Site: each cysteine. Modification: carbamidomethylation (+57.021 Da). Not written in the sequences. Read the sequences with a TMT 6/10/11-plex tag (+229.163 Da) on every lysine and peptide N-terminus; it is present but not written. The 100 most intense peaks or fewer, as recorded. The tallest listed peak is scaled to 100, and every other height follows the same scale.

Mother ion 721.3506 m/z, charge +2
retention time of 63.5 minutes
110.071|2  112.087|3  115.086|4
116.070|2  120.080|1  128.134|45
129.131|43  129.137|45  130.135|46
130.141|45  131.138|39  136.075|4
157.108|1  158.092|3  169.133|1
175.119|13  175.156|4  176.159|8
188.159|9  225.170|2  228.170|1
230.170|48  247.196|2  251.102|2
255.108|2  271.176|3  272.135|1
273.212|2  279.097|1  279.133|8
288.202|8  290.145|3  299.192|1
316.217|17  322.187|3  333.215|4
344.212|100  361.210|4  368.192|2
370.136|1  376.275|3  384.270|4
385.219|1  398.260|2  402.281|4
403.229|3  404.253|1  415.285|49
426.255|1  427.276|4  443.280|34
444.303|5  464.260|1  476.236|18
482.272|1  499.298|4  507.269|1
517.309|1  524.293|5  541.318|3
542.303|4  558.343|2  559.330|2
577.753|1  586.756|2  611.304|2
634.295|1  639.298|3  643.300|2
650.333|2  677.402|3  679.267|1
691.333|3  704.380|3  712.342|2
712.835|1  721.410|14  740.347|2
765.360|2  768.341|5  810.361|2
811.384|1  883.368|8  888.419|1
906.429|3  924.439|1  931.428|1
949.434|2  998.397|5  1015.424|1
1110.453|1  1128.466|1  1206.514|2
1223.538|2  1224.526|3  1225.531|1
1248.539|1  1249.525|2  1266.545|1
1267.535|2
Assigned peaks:
m/z 112.09: imm(R-NH3)
m/z 128.13: reporter ion
m/z 129.13: reporter ion
m/z 129.14: reporter ion
m/z 130.14: reporter ion
m/z 130.14: reporter ion
m/z 131.14: reporter ion
m/z 136.08: imm(Y)
m/z 157.11: y1-H2O
m/z 158.09: y1-NH3
m/z 175.12: y1
m/z 230.17: intact tag
m/z 271.18: y2-NH3
m/z 288.20: y2
m/z 333.22: a1
m/z 361.21: b1
m/z 385.22: DRL internal
m/z 427.28: y3-NH3
m/z 444.30: y3
m/z 476.24: b2
m/z 541.32: y4-H2O
m/z 542.30: y4-NH3
m/z 559.33: y4
m/z 577.75: b7²⁺
m/z 611.30: a3
m/z 634.30: b8²⁺
m/z 639.30: b3
m/z 712.34: precursor-H2O²⁺
m/z 712.84: precursor-NH3²⁺
m/z 740.35: a4
m/z 768.34: b4
m/z 883.37: b5
m/z 949.43: y7-NH3
m/z 998.40: b6
Matches:
#1 MDYEDDRLR [0.99]
PTMs: only the fixed ones
Formula: C57[13C]4H97N16[15N]O21S
Matched intensity: 54%
Bond coverage: 8 of 8
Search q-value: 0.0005
Protein match: Matrin-3 (MATR3, P43243)
Residues: 217-225
Taxon: Homo sapiens
Neutral mass: 1440.687 Da

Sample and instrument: Material from Homo sapiens was analysed. Digestion was done with trypsin. Source instrument: Q Exactive.